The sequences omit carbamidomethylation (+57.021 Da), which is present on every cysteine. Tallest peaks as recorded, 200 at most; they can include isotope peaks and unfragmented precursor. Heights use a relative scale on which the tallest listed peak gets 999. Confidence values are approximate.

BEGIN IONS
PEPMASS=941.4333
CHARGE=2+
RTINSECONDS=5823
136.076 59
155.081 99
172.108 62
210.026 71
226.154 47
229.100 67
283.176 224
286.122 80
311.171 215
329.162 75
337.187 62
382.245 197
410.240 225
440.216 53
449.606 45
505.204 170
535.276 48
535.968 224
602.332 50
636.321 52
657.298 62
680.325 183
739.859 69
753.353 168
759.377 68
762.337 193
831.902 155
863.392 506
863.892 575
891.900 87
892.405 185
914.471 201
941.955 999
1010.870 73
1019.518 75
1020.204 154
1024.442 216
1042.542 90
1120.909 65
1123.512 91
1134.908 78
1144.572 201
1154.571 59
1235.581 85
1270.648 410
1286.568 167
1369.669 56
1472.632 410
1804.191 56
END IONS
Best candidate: VGPGVGEYVFDKEHFSD [firm, 99%]
Modified residues: none | Elemental formula: C86H120N20O28 | Calculated mass: 1880.8581 Da | Backbone bonds with an ion: 9 of 16 | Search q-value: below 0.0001 | Protein: Ferritin (ftn-2, Q9TYS3) | Species: Caenorhabditis elegans | Residues whose order the peaks leave open: P3-G4, G6-E7, F10-D11, K12-E13, H14-D17
Fragment matches: 136.076: imm. Y, 155.081: internal GP, 226.154: a3, 283.176: a4, 311.171: b4, 382.245: a5, 410.240: b5, 440.216: internal PGVGE, 505.204: y4, 762.337: y6, 863.392: y15^2, 863.892: y15^2 13C, 891.900: y16^2, 892.405: y16^2 13C, 1024.442: y8, 1123.512: y9, 1286.568: y10, 1472.632: y12

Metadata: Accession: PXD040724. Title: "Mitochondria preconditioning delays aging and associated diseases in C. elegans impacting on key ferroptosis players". This one is from Caenorhabditis elegans. About 4000 worms per sample lysed with a TissueLyser II, in-solution tryptic digestion, micro-SPE clean-up, LC-MS/MS on a Q Exactive. Sample details: material: whole worms; extract: tryptic digest of worm lysate. Digestion was done with trypsin. The instrument used was Q Exactive.